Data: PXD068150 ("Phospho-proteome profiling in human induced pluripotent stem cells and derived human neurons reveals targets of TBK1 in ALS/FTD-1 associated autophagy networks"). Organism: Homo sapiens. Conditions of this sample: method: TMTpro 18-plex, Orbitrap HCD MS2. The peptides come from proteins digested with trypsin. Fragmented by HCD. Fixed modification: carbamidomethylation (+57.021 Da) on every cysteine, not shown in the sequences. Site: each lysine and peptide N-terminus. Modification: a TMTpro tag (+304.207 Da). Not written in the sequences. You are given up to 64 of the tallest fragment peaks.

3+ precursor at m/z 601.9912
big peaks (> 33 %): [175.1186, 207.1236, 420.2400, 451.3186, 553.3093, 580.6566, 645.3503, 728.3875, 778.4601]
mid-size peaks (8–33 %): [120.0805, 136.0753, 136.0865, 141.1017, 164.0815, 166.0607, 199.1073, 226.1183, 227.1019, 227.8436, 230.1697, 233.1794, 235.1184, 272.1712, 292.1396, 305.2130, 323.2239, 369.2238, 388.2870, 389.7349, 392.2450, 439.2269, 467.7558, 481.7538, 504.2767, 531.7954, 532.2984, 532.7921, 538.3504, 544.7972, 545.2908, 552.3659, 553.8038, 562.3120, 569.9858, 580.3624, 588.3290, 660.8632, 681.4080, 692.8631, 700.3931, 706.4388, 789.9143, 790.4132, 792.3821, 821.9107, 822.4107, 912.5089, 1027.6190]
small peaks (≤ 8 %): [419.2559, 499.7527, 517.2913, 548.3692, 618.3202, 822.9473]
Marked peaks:
451.3186: y1 +K
552.3659: y2 +T
681.4080: y3 +E
778.4601: y4 +P
389.7349: y4++
692.8631: y10++
420.2400: b1 +D
517.2913: b2 +P
588.3290: b3 +A
645.3503: b4 +G
792.3821: b5 +M(+15.99)
660.8632: y10-CH4SO++
728.3875: b5-CH4SO
392.2450: a1
580.6566: precursor-CH4SO+++
226.1183: PAG internal
305.2130: tag ion
Plausible peptides:
  DPAGM(+15.99)PHPETK [99%]
Modifications: oxidation on M5 | Precursor error: +2.0 ppm | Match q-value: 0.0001 | Species: Homo sapiens | Order not fixed by the main ion series: P6-H7